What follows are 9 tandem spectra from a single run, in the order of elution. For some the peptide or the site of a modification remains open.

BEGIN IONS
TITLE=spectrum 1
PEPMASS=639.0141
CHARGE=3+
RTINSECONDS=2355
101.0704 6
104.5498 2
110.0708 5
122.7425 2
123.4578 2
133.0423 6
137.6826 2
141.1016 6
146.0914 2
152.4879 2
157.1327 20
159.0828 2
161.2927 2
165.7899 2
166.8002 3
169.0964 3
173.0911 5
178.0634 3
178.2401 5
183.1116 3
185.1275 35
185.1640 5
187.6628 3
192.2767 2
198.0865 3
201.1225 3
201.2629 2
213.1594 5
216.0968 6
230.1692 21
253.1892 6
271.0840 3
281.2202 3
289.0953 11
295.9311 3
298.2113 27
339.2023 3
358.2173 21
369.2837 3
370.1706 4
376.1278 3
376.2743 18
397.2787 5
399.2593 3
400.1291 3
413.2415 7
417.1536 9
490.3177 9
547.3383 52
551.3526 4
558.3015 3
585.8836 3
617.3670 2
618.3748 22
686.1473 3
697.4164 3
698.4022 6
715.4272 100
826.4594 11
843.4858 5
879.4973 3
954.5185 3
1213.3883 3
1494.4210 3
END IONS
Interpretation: ALLVTASQC(cam)QQPAGNK(tmt)
Assignment confidence: 0.99
Competing matches: none in contention
Error: +0.5 ppm
Backbone bonds with an ion: 9 of 15
Protein's organism: Felis catus
Fragment annotation:
101.07 immonium Q
133.04 immonium C(cam)
141.10 int(PA-CO)
157.13 a2
169.10 int(PA)
173.09 int(TA)
183.11 int(VT-H2O)
185.13 b2
185.16 int(LV-CO)
198.09 int(SQ-H2O)
201.12 int(VT)
213.16 int(LV)
216.10 int(SQ)
230.17 cleaved tag
289.10 int(QC(cam))
298.21 b3
358.22 y5^2
369.28 a4
376.13 int(SQC(cam))
376.27 y1
397.28 b4
417.15 int(QC(cam)Q)
490.32 y2
547.34 y3
551.35 b6-H2O
618.37 y4
698.40 y5-NH3
715.43 y5
826.46 y6-NH3
843.49 y6
954.52 y7-NH3

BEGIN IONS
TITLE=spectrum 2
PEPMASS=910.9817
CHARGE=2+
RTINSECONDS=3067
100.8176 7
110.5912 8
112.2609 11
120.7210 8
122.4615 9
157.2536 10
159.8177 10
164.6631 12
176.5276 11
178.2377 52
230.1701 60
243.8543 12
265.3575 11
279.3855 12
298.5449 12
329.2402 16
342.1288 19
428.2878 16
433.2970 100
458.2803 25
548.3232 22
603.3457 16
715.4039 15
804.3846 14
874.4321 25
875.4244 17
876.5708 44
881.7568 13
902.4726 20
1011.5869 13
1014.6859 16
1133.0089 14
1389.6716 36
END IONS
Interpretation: (tmt)-VENC(cam)AALSGAAN(deam)GK(tmt)
Assignment confidence: 0.40
Competing matches: none in contention
Fragment annotation:
230.17 cleaved tag
329.24 b1
433.30 y2
458.28 b2
548.32 y3
874.43 b6
902.47 precursor-NH3^2

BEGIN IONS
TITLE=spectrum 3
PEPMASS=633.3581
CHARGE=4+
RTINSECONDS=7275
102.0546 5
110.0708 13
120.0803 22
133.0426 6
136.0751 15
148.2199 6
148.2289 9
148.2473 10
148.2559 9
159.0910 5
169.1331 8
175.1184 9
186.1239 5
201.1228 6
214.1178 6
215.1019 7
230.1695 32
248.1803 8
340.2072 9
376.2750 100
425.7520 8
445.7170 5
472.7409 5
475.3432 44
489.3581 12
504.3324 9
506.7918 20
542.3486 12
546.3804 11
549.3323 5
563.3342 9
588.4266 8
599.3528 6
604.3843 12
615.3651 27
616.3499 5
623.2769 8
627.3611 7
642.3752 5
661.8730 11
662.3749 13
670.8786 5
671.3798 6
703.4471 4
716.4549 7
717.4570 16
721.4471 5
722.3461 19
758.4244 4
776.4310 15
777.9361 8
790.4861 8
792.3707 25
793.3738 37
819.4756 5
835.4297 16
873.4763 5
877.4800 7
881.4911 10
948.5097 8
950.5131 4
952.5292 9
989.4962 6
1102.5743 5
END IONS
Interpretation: (tmt)-AGLAHLYGIAGSVNVTGDEVK(tmt) via the M+1 peak
Assignment confidence: 0.99
Competing matches: none in contention
Backbone bonds with an ion: 11 of 20
Protein's organism: Felis catus
Fragment annotation:
102.05 immonium E
110.07 immonium H
136.08 immonium Y
230.17 cleaved tag
340.21 b5^2
376.28 y1
475.34 y2
506.79 b8^2
542.35 b4
563.33 b9^2
604.38 y3
627.36 b11^2
661.87 b12-H2O^2
662.37 b12-H2O^2 iso1
670.88 b12^2
671.38 b12^2 iso1
758.42 y5-H2O
776.43 y5
877.48 y6

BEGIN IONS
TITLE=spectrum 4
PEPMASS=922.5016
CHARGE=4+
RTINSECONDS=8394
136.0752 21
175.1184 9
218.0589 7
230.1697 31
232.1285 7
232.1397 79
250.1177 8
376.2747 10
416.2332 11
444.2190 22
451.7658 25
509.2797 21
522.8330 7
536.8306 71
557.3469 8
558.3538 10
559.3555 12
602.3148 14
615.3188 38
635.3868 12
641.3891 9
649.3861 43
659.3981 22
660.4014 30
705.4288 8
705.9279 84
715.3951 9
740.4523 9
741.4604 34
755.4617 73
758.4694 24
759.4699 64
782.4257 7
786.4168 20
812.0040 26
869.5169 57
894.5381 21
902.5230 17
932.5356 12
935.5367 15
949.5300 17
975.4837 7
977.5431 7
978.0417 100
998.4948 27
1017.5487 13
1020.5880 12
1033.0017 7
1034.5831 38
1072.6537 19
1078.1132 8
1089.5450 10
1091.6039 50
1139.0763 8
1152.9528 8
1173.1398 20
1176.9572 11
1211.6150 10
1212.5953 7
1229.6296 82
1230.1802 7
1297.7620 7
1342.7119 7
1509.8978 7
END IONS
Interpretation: (tmt)-GEWIK(tmt)PGAIVIDC(cam)GINYIPDDTK(tmt)PN(deam)GR
Assignment confidence: 0.98
Competing matches: none in contention
Error: +0.7 ppm
Backbone bonds with an ion: 20 of 26
Protein's organism: Felis catus
Fragment annotation:
136.08 immonium Y
175.12 y1
218.06 int(C(cam)G)
230.17 cleaved tag
232.14 y2
416.23 b2
444.22 y4
451.77 y6^2
509.28 y7^2
536.83 b5^2
602.31 b3
615.32 y9^2
649.39 b8^2
705.93 b9^2
715.40 b4
755.46 b10^2
786.42 int(PDDTK(tmt))
812.00 b11^2
869.52 b12^2
902.52 y6
949.53 b13^2
975.48 y15^2
978.04 b14^2
1017.55 y7
1033.00 y16^2
1034.58 b15^2
1072.65 b5
1089.55 y17^2
1091.60 b16^2
1139.08 y18^2
1173.14 b17^2
1211.62 y9-H2O
1212.60 y9-NH3
1229.63 y9
1297.76 b8
1342.71 y10

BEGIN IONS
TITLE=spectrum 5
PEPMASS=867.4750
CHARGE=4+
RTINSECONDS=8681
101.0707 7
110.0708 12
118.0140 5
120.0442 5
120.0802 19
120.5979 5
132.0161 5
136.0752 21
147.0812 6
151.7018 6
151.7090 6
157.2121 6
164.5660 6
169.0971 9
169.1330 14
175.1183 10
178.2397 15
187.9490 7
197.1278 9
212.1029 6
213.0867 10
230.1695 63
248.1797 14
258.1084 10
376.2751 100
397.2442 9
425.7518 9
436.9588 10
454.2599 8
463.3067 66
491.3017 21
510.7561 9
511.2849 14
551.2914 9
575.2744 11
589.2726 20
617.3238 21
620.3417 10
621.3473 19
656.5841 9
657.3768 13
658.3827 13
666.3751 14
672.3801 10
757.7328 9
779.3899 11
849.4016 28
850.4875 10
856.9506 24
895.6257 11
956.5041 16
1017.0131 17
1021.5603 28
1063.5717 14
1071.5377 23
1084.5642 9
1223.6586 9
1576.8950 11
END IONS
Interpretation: (tmt)-HIADLAGNPDLVLPVPAFNVIN(deam)GGSHAGNK(tmt)
Assignment confidence: 0.65
Competing matches: (tmt)-HIADLAGNPDLVLPVPAFNVINGGSHAGN(deam)K(tmt), 0.25
The fragments leave the site open.
Protein's organism: Felis catus
Fragment annotation (top candidate):
110.07 immonium H
120.08 immonium F
230.17 cleaved tag
376.28 y1
425.75 b6^2
454.26 b7^2
511.28 b8^2
551.29 b9-NH3^2
617.32 b10^2
666.38 b4
850.49 b6
856.95 y15^2
956.50 y8
1021.56 b8
1071.54 y9
1223.66 y22^2

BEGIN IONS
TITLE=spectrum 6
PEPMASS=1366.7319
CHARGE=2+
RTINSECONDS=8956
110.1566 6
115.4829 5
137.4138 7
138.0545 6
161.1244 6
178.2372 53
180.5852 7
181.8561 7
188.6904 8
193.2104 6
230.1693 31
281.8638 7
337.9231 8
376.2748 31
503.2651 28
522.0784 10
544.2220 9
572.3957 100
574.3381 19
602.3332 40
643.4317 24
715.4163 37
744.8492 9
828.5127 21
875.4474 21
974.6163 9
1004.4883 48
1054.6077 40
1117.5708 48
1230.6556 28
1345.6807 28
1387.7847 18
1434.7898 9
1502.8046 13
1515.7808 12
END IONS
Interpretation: (tmt)-DGTVLC(cam)ELIN(deam)GLYPEGQAPVK(tmt)
Assignment confidence: 0.99
Competing matches: none in contention
Error: -0.6 ppm
Backbone bonds with an ion: 14 of 20
Protein's organism: Felis catus
Fragment annotation:
230.17 cleaved tag
376.27 y1
503.27 b3
572.40 y3
574.34 a4
602.33 b4
643.43 y4
715.42 b5
828.51 y6
875.45 b6
1004.49 b7
1054.61 y8
1117.57 b8
1230.66 b9
1345.68 b10
1387.78 y11
1502.80 y12
1515.78 b12

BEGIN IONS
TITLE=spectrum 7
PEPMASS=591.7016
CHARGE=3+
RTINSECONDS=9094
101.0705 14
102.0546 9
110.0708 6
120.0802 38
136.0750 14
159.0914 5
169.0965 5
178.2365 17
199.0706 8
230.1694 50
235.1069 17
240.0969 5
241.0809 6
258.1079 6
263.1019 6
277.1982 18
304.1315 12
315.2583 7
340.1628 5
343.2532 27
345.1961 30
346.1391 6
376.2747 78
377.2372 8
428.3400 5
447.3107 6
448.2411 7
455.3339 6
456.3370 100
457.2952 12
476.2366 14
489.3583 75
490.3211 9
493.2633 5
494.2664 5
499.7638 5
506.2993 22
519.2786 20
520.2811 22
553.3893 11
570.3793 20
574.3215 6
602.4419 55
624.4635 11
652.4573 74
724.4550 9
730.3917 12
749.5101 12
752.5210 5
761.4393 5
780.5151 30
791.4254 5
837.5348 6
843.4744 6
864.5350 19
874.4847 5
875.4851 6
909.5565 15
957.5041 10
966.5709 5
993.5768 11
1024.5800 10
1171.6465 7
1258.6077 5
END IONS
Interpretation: (tmt)-LLPVQEN(deam)FLLK(tmt)
Assignment confidence: 0.99
Competing matches: none in contention
Error: -1.3 ppm
Backbone bonds with an ion: 10 of 10
Fragment annotation:
101.07 immonium Q
102.05 immonium E
120.08 immonium F
230.17 cleaved tag
235.11 int(N(deam)F-CO)
240.10 int(QE-H2O)
258.11 int(QE)
263.10 int(N(deam)F)
315.26 a1
343.25 b1
376.27 y1
428.34 a2
456.34 b2
489.36 y2
553.39 b3
602.44 y3
624.46 a4
652.46 b4
749.51 y4
752.52 a5
780.52 b5
864.54 y5
909.56 b6
993.58 y6
1024.58 b7
1171.65 b8

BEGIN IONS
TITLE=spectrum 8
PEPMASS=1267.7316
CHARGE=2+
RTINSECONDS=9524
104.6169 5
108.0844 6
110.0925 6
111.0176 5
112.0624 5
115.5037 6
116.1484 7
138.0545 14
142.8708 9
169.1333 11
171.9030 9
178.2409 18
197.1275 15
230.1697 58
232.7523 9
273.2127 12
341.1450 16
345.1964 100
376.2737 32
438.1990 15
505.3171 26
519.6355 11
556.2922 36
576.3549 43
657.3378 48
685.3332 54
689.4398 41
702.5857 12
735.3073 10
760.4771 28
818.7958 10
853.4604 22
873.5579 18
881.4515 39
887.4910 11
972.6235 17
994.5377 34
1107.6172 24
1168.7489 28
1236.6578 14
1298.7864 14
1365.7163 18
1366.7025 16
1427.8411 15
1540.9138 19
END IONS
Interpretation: (tmt)-DPNEPVLLEEPVVLALAEK(tmt) via the M+1 peak
Assignment confidence: 0.99
Competing matches: none in contention
Backbone bonds with an ion: 15 of 18
Protein's organism: Felis catus
Fragment annotation:
169.13 int(PV-CO)
197.13 int(PV)
230.17 cleaved tag
341.15 int(PNE)
345.20 b1
376.27 y1
438.20 int(PNEP)
505.32 y2
556.29 b3
576.35 y3
657.34 a4
685.33 b4
689.44 y4
760.48 y5
853.46 a6
873.56 y6
881.45 b6
972.62 y7
994.54 b7
1107.62 b8
1168.75 y9
1236.66 b9
1365.72 b10

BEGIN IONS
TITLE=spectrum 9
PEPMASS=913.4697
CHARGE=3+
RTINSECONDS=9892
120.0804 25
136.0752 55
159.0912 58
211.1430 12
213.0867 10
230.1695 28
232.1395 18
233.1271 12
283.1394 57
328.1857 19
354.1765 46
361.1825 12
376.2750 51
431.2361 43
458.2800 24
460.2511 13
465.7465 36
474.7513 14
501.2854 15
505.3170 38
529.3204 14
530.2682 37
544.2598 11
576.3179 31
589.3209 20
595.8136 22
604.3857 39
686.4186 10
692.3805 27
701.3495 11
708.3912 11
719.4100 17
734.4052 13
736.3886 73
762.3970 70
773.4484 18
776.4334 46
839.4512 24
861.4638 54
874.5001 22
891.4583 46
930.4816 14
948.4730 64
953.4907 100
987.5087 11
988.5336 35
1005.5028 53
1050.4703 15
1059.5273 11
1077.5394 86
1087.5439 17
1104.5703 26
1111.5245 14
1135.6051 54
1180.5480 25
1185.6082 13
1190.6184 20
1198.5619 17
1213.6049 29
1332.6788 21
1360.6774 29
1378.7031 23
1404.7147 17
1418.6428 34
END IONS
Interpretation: (tmt)-SGTTWVSEIVDMVVNN(deam)GDVEK(tmt)
Assignment confidence: 0.99
Competing matches: none in contention
Error: -0.5 ppm
Backbone bonds with an ion: 14 of 20
Protein's organism: Felis catus
Fragment annotation:
159.09 immonium W
230.17 cleaved tag
328.19 int(IVD)
376.28 y1
505.32 y2
576.32 b4
604.39 y3
719.41 y4
734.41 a5
762.40 b5
776.43 y5
861.46 b6
891.46 y6
930.48 b7-H2O
1005.50 y7
1059.53 b8-H2O
1077.54 b8
1087.54 y8-NH3
1104.57 y8
1190.62 b9
1404.71 b11

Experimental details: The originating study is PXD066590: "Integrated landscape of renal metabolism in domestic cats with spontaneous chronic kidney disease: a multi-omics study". Taxon: Felis catus. Sample details: material: kidney cortex. Enzymatic digestion was performed using trypsin. The experiment used Orbitrap Fusion Lumos as its mass spectrometer.